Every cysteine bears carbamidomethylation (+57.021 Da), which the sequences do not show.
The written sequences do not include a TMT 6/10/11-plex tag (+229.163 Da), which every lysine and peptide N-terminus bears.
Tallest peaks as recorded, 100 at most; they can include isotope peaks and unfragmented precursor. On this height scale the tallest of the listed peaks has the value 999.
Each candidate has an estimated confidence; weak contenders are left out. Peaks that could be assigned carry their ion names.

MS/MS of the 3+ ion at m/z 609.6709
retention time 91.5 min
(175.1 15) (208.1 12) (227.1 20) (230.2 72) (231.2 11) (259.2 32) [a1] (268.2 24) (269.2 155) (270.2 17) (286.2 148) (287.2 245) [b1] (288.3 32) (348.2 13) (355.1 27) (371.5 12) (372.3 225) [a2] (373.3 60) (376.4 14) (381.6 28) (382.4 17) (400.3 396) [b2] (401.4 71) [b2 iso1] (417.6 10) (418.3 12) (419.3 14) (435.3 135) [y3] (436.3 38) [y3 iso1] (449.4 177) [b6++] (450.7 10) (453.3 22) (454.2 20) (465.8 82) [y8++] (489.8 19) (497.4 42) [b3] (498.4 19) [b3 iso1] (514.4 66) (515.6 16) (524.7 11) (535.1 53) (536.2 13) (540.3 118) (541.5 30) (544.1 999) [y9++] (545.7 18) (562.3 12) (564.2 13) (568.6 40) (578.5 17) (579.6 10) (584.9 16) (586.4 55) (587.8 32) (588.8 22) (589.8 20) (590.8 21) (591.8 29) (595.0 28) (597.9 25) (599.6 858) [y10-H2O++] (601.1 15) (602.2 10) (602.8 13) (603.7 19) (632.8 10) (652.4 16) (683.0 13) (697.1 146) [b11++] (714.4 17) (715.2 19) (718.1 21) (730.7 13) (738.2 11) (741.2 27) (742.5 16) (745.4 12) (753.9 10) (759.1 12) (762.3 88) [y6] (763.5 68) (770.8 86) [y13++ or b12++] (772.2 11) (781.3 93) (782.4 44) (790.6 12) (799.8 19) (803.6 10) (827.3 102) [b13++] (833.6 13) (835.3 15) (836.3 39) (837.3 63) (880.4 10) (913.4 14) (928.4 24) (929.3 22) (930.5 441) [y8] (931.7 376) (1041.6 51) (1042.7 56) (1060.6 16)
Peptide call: GLPDERPAPTEFLR
Assignment confidence: 99%
Mods: only the fixed ones | Chemical formula: C79[13C]4H132N21[15N]O24 | Share of listed intensity explained: 61% | Source protein: Myotubularin-related protein 2 (PAPYR_3456, A0ABQ8UMM0) | Protein's organism: Paratrimastix pyriformis | Precursor neutral mass: 1825.991 Da | Order not fixed by the main ion series: D4-E5, P7-A8, P9-E11, F12-L13

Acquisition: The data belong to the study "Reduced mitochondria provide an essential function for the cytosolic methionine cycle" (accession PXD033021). The sample comes from Paratrimastix pyriformis. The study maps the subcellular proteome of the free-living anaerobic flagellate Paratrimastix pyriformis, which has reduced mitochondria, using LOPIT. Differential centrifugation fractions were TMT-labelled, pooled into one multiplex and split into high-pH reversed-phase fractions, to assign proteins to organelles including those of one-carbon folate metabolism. Sample details: material: cells; tmt channels: differential centrifugation subcellular fractions (LOPIT). Protease: trypsin. Instrument: Orbitrap Fusion (fragmentation by CID). Low-resolution MS/MS; allow 0.5 m/z on fragment masses.